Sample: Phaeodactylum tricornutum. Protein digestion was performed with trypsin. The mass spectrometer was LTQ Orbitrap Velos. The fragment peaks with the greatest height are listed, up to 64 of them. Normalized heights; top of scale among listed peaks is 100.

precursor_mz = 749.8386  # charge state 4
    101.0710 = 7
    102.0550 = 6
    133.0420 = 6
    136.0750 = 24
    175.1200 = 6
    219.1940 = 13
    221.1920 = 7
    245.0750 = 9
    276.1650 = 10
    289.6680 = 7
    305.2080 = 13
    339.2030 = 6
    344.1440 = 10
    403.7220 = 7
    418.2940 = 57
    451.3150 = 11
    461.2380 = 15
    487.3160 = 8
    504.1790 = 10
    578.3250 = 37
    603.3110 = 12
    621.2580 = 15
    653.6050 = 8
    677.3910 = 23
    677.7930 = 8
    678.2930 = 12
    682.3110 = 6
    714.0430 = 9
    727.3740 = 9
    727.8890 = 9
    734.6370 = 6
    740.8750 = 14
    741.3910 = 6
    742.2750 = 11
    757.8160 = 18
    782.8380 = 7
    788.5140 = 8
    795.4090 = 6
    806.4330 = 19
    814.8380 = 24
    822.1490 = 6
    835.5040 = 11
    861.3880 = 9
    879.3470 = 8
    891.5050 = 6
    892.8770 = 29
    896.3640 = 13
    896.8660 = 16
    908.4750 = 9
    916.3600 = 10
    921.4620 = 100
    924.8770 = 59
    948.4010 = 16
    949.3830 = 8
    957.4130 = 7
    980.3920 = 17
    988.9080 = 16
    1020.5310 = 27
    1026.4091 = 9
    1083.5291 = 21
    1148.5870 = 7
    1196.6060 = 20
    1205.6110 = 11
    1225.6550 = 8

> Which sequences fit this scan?
1. [iTRAQ8plex]-LC[Carbamidomethyl]VEDVQGYNC[Carbamidomethyl]LTNFHGM[Oxidation]DM[Oxidation]TR	0.99

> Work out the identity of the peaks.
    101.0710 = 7 Q immonium
    102.0550 = 6 E immonium
    133.0420 = 6 C(cam) immonium
    136.0750 = 24 Y immonium
    175.1200 = 6 y1
    219.1940 = 13 unknown
    221.1920 = 7 unknown
    245.0750 = 9 ED internal
    276.1650 = 10 y2
    289.6680 = 7 unknown
    305.2080 = 13 unknown
    339.2030 = 6 unknown
    344.1440 = 10 VED internal
    403.7220 = 7 unknown
    418.2940 = 57 b1
    451.3150 = 11 unknown
    461.2380 = 15 unknown
    487.3160 = 8 unknown
    504.1790 = 10 unknown
    578.3250 = 37 b2
    603.3110 = 12 unknown
    621.2580 = 15 y10++
    653.6050 = 8 unknown
    677.3910 = 23 b3
    677.7930 = 8 y11++
    678.2930 = 12 y11++ 13C
    682.3110 = 6 unknown
    714.0430 = 9 unknown
    727.3740 = 9 unknown
    727.8890 = 9 unknown
    734.6370 = 6 unknown
    740.8750 = 14 unknown
    741.3910 = 6 unknown
    742.2750 = 11 y6
    757.8160 = 18 y12++
    782.8380 = 7 y13-CH4SO++
    788.5140 = 8 unknown
    795.4090 = 6 unknown
    806.4330 = 19 b4
    814.8380 = 24 y13++
    822.1490 = 6 unknown
    835.5040 = 11 unknown
    861.3880 = 9 unknown
    879.3470 = 8 y7
    891.5050 = 6 unknown
    892.8770 = 29 y15-CH4SO++
    896.3640 = 13 y14++
    896.8660 = 16 y14++ 13C
    908.4750 = 9 unknown
    916.3600 = 10 y15-NH3++
    921.4620 = 100 b5
    924.8770 = 59 y15++
    948.4010 = 16 unknown
    949.3830 = 8 unknown
    957.4130 = 7 unknown
    980.3920 = 17 y16-NH3++
    988.9080 = 16 y16++
    1020.5310 = 27 b6
    1026.4091 = 9 y8
    1083.5291 = 21 unknown
    1148.5870 = 7 b7
    1196.6060 = 20 unknown
    1205.6110 = 11 b8
    1225.6550 = 8 unknown

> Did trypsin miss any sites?
No missed sites.

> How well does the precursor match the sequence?
Error +0.5 ppm vs. calculated m/z 749.8383.

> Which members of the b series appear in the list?
b1, b2, b3, b4, b5, b6, b7 and b8.

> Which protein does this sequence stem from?
Small ribosomal subunit protein eS1 (PHATRDRAFT_17545, B7FPM3), residues 86 to 107.